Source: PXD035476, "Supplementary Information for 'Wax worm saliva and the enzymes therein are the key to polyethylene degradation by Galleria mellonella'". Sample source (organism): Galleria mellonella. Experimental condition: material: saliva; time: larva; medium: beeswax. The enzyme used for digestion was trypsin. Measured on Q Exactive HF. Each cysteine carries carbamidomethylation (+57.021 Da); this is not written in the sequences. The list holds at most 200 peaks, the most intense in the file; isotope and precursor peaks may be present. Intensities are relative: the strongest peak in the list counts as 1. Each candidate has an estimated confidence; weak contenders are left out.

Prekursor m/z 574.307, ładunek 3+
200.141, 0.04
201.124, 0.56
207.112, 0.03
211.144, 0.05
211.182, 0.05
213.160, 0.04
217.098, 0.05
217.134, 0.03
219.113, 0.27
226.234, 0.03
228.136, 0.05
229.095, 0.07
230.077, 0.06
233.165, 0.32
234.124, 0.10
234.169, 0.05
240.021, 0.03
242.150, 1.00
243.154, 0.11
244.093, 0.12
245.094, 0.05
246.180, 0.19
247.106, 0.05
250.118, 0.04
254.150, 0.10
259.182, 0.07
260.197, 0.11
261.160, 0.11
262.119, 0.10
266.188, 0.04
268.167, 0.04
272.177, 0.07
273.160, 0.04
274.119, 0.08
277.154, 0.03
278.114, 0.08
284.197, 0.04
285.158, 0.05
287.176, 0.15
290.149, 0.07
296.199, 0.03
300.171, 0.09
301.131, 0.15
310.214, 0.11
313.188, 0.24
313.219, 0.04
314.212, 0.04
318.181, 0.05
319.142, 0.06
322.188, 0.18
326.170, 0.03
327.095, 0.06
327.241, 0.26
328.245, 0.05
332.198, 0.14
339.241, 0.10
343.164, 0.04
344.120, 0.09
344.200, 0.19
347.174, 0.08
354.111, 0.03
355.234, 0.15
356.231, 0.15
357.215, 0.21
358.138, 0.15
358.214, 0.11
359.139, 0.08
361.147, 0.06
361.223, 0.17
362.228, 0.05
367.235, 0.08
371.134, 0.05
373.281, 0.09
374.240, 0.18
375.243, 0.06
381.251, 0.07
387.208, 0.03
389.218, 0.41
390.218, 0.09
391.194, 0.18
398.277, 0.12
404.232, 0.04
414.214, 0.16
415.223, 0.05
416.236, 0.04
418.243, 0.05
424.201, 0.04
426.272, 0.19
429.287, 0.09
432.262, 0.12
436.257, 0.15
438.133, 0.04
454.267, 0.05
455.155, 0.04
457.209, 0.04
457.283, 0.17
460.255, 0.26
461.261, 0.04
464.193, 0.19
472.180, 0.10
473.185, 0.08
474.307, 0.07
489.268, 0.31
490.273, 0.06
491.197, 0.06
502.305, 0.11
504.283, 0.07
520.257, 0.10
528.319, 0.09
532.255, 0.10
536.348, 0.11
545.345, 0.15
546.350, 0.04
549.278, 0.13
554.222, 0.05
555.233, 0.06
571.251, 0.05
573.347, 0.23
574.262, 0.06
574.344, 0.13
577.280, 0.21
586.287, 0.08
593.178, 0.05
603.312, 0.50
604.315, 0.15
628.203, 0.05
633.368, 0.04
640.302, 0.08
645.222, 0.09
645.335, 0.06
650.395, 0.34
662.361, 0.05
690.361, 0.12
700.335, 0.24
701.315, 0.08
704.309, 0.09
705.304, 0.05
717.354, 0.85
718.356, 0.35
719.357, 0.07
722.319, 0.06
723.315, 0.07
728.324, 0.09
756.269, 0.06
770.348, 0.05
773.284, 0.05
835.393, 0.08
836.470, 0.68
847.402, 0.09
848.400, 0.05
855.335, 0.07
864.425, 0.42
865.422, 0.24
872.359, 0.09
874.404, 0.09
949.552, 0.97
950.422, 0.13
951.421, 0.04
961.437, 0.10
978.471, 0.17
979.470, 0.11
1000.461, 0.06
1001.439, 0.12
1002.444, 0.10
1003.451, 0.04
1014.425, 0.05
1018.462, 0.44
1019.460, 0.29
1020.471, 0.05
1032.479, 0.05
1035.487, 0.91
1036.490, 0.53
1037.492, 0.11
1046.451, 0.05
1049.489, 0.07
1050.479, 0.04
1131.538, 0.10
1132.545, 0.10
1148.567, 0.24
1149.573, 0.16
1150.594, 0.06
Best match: ALGIAFIGNFNNDQVK
Reliability: confident, 99%
Other contenders: none
Formula: C78H121N21O23
Calculated monoisotopic mass: 1719.8944 Da
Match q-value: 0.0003
Identified fragments:
  242.15 b3
  243.15 b3 isotope
  246.18 y2
  284.20 LGI internal
  285.16 IGN internal
  318.18 FIG internal
  319.14 GNF internal
  327.24 a4
  328.25 a4 isotope
  332.20 IAF internal
  343.16 DQV internal
  344.12 NND internal
  355.23 b4
  356.23 y3-H2O
  357.22 y3-NH3
  358.14 NDQ internal
  374.24 y3
  375.24 y3 isotope
  389.22 GIAF internal
  390.22 GIAF internal isotope
  398.28 a5
  424.20 y7-NH3++
  426.27 b5
  472.18 NNDQ internal
  489.27 y4
  490.27 y4 isotope
  586.29 y5-NH3
  603.31 y5
  604.32 y5 isotope
  717.35 y6
  718.36 y6 isotope
  719.36 y6 2nd isotope
  847.40 y7-NH3
  848.40 y7-NH3 isotope
  864.43 y7
  865.42 y7 isotope
  961.44 y8-NH3
  978.47 y8
  979.47 y8 isotope
  1018.46 y9-NH3
  1019.46 y9-NH3 isotope
  1020.47 y9-NH3 2nd isotope
  1035.49 y9
  1036.49 y9 isotope
  1037.49 y9 2nd isotope
  1131.54 y10-NH3
  1132.55 y10-NH3 isotope
  1148.57 y10
  1149.57 y10 isotope